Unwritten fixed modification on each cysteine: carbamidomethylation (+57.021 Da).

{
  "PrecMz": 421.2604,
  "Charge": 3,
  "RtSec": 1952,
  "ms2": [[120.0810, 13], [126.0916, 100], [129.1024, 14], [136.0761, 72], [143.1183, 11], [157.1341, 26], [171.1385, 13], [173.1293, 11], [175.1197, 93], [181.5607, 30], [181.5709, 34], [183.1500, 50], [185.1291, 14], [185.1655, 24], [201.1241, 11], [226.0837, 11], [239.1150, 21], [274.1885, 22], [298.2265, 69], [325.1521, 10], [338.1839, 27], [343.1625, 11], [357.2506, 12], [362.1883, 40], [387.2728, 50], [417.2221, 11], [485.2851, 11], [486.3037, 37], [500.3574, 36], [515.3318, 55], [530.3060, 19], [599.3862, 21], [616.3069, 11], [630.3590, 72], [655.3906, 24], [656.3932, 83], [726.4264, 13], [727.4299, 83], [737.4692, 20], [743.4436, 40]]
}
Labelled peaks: -
Sequence: unknown
Observed mass: 1260.759 Da

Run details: Sample from Saccharomyces cerevisiae. The protein sample was treated with trypsin for digestion. Fragmentation was carried out by HCD, with Orbitrap Eclipse as the instrument.